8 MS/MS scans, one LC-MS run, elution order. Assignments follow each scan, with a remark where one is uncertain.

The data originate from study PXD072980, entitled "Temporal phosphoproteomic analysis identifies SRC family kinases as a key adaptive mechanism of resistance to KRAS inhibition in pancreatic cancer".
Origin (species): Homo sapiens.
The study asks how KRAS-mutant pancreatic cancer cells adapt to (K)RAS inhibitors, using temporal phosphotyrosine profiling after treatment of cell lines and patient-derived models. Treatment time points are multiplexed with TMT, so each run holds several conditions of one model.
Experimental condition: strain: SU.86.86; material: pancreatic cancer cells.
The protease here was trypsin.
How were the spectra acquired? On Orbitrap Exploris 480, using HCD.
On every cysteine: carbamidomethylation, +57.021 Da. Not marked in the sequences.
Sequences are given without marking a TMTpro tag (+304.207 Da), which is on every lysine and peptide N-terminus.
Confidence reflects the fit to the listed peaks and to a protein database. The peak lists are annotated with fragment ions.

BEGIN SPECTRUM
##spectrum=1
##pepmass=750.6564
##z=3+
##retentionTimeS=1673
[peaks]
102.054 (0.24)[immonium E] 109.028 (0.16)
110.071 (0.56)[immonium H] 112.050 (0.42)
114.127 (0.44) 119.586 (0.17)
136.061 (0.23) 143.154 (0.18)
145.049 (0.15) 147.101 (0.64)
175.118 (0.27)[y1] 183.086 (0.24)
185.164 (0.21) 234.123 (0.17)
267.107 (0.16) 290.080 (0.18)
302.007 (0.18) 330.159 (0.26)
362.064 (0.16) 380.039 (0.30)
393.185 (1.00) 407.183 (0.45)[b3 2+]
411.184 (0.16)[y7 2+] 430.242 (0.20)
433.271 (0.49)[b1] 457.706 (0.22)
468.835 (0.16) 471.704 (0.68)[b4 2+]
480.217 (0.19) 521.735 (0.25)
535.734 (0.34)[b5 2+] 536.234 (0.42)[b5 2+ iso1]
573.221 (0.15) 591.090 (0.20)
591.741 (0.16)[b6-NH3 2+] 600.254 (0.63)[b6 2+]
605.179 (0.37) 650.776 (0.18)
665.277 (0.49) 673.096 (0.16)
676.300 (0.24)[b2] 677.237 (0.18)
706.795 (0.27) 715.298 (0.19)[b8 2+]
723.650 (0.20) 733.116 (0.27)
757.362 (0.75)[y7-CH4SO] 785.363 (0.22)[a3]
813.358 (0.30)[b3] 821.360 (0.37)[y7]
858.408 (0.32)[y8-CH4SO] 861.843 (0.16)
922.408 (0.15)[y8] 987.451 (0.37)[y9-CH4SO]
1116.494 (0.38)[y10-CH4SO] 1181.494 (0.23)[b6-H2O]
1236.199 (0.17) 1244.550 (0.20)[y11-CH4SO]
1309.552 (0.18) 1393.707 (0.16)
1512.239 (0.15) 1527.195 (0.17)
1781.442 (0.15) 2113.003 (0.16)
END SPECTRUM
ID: QY(+79.97)HEQEETPEM(+15.99)MAAR, probability 50%; else QY(+79.97)HEQEETPEMM(+15.99)AAR, probability 50%
The doubt is over which residue is modified.
Observed mass: 2248.947 Da

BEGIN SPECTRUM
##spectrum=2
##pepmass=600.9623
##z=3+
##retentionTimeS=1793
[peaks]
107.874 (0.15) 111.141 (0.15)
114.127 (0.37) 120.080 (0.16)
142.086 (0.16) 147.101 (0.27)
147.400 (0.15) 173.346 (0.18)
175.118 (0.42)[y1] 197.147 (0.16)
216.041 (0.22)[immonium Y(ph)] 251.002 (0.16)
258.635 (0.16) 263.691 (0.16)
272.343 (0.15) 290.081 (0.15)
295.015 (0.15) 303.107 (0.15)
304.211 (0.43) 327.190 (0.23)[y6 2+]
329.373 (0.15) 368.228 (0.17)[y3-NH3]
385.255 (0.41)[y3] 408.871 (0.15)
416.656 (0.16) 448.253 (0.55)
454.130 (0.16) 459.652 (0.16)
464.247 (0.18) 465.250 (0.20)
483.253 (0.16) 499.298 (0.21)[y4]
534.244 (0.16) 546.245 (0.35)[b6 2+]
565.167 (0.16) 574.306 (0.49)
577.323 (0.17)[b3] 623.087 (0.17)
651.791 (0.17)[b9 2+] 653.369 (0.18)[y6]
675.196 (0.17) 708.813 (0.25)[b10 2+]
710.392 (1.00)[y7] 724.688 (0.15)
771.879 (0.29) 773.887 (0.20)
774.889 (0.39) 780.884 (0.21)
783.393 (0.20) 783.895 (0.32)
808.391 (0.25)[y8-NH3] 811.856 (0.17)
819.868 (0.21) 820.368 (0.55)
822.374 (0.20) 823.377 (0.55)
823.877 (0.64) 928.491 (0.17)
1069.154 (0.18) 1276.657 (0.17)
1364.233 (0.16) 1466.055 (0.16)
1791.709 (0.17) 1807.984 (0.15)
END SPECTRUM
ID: SQGY(+79.97)RDGPGNPLR, probability 99%
Calculated monoisotopic mass: 1799.8641 Da
Precursor mass error: +0.6 ppm
Matched intensity: 26%
Observed mass: 1799.865 Da
Residues whose order the peaks leave open: S1-G3, Y4-D6, P8-G9, P11-L12

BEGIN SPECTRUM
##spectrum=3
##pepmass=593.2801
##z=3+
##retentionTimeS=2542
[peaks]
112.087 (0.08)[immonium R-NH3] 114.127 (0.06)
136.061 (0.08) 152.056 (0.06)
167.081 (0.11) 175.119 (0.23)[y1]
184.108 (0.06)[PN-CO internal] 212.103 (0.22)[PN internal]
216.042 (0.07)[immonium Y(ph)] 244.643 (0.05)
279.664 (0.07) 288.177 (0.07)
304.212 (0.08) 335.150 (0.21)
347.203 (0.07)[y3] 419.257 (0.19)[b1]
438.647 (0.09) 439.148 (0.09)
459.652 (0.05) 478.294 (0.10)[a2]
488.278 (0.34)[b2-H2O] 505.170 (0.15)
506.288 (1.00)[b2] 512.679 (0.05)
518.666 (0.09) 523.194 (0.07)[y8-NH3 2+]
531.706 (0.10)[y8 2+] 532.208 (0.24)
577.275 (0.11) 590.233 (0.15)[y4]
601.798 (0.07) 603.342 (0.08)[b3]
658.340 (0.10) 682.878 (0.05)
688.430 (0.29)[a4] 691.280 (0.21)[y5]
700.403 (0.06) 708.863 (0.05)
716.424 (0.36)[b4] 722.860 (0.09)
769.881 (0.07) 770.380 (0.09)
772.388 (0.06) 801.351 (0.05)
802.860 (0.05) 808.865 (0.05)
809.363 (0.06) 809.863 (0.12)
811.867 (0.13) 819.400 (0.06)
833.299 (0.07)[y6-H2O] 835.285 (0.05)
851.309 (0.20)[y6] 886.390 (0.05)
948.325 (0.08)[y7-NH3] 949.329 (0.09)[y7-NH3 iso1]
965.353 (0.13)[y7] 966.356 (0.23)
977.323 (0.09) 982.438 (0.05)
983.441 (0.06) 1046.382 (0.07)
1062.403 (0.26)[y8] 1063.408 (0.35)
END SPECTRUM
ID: NSPLPNCTY(+79.97)ATR, probability 99%
Calculated monoisotopic mass: 1776.8191 Da
Precursor mass error: -0.3 ppm
Matched intensity: 54%
Observed mass: 1776.818 Da
Residues whose order the peaks leave open: A10-T11

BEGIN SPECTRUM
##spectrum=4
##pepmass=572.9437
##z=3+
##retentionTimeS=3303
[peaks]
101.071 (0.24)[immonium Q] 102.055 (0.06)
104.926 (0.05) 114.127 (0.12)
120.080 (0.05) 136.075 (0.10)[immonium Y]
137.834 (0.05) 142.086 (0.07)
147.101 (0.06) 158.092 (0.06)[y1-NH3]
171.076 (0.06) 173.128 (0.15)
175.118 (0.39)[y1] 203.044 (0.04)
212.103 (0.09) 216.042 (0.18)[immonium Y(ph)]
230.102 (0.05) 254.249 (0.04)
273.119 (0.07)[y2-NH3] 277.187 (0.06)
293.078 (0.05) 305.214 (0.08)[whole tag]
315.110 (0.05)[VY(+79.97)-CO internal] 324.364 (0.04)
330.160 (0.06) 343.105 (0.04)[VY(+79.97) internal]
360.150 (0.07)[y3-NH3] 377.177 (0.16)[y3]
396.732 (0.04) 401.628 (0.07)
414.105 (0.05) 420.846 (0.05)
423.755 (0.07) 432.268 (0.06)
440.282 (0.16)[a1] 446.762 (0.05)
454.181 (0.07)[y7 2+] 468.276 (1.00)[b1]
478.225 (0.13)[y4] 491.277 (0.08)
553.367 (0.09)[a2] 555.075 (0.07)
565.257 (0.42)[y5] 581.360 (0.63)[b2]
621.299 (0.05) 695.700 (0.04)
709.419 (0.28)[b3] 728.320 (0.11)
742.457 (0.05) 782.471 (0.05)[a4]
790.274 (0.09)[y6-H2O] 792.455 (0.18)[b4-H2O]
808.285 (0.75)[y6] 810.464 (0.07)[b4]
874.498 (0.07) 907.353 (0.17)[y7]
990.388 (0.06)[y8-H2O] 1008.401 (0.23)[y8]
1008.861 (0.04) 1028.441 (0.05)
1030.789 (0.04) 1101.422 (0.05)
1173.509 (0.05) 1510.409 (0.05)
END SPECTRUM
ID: YIQTVY(+79.97)STSDR, probability 99%
Calculated monoisotopic mass: 1715.8092 Da
Precursor mass error: +0.0 ppm
Matched intensity: 72%
Observed mass: 1715.809 Da
Residues whose order the peaks leave open: S9-D10

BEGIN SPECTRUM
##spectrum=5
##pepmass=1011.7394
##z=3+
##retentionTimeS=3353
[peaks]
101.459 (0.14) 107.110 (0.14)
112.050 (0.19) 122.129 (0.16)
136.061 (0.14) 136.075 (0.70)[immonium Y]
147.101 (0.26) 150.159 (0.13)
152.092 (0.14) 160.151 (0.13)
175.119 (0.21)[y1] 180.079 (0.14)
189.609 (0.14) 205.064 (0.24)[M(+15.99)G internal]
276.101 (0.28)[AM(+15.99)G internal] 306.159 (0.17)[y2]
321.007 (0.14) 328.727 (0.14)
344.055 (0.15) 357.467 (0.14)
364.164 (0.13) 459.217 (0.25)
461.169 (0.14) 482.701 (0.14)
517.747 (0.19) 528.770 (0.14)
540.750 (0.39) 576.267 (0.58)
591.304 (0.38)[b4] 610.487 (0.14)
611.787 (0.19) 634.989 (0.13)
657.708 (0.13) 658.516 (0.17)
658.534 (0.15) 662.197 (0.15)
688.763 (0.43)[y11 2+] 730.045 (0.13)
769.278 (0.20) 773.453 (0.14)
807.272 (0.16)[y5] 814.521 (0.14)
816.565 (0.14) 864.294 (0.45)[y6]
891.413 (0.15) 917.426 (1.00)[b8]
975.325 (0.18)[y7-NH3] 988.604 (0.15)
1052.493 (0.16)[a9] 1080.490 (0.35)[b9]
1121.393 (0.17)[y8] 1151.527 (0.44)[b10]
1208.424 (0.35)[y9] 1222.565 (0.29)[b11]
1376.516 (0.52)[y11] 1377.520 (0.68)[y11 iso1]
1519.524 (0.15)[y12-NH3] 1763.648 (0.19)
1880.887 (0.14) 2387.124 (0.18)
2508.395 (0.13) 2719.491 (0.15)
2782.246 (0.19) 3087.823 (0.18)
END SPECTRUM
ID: DGGGPGGDYAAM(+15.99)GACPASEQGY(+79.97)EEMR, probability 90%
Calculated monoisotopic mass: 3032.1948 Da
Precursor mass error: +0.5 ppm
Matched intensity: 49%
Observed mass: 3032.196 Da
Residues whose order the peaks leave open: D1-G4, P5-D8, M12-C15, P16-A17, E19-Q20, Y22-E24

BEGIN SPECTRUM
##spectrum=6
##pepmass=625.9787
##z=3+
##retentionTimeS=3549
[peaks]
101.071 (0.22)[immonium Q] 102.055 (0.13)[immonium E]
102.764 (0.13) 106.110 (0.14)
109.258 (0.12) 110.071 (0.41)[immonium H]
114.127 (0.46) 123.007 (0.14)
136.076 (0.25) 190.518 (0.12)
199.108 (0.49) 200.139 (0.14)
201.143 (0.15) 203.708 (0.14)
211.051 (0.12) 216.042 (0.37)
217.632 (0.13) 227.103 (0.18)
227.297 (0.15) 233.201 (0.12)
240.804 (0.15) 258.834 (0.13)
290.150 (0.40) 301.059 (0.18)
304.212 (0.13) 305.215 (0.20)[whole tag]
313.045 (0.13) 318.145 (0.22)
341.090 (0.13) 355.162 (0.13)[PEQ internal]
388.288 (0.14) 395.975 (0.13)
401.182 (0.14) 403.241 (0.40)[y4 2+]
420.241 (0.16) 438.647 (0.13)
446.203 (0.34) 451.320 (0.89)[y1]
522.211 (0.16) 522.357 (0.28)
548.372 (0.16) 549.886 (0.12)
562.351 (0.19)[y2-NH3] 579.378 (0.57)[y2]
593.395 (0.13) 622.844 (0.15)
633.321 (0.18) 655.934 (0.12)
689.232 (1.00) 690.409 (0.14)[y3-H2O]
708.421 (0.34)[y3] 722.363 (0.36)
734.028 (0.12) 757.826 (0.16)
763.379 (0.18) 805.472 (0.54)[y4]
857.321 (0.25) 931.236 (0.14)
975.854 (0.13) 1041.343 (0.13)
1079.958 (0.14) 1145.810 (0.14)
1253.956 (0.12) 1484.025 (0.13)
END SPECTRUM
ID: T(+79.97)S(+79.97)PALHPEQK, probability 90%
Calculated monoisotopic mass: 1874.9190 Da
Precursor mass error: -2.5 ppm
Matched intensity: 29%
Observed mass: 1874.914 Da
Residues whose order the peaks leave open: T1-H6

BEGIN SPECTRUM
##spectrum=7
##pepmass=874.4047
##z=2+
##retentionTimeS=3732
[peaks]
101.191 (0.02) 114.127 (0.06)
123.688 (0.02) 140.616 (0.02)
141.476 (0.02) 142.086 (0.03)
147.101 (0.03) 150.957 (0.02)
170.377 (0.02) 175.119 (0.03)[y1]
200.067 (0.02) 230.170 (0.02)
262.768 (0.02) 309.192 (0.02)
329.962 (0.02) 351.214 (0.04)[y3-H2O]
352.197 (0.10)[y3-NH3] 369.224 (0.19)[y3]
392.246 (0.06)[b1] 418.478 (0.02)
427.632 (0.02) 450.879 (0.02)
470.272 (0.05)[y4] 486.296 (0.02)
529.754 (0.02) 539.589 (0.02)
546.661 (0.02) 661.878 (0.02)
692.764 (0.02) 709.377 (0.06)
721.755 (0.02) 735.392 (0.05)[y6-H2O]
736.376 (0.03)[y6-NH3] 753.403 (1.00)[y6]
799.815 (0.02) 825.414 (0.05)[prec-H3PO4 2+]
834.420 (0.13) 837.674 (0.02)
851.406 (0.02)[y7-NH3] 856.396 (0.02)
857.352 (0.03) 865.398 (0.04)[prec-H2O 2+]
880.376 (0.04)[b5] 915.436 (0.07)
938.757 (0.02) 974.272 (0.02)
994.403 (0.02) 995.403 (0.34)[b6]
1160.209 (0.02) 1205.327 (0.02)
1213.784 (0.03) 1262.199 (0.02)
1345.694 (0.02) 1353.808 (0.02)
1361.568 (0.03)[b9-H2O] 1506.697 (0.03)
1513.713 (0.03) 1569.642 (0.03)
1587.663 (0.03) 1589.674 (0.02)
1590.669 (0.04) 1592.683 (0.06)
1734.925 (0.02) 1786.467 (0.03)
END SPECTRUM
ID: SSSY(+79.97)ADPWTPPR, probability 99%
Calculated monoisotopic mass: 1746.7939 Da
Precursor mass error: +0.5 ppm
Matched intensity: 59%
Observed mass: 1746.795 Da
Residues whose order the peaks leave open: S2-A5, P7-W8

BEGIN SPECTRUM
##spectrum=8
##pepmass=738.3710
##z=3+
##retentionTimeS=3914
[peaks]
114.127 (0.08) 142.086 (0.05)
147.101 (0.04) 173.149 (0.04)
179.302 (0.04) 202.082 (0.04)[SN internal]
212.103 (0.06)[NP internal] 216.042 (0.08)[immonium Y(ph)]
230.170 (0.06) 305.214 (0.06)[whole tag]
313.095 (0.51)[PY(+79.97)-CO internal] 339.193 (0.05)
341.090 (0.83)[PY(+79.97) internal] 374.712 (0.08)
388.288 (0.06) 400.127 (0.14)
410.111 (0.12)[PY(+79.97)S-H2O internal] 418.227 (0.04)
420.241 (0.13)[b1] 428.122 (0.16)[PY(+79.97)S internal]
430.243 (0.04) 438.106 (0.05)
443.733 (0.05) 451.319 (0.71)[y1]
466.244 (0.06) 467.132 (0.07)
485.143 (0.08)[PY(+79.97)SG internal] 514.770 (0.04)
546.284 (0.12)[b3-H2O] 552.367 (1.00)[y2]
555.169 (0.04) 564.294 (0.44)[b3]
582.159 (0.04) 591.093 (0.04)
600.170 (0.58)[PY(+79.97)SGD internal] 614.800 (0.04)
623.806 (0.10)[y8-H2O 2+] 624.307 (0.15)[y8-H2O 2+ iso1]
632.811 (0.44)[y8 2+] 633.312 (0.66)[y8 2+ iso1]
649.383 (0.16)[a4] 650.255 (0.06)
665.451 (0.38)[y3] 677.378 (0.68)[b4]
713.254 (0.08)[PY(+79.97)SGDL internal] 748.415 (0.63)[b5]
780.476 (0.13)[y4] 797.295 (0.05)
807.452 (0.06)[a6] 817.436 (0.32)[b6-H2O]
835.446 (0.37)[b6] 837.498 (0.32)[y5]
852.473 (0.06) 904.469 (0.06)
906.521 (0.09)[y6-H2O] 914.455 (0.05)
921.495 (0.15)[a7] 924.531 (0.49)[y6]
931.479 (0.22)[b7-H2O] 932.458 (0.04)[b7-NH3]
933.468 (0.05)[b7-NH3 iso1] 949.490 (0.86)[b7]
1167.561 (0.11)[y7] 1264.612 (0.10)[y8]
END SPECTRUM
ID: DGSLASNPY(+79.97)SGDLTK, probability 99%
Calculated monoisotopic mass: 2212.0910 Da
Precursor mass error: +0.1 ppm
Matched intensity: 89%
Observed mass: 2212.091 Da
Residues whose order the peaks leave open: G2-S3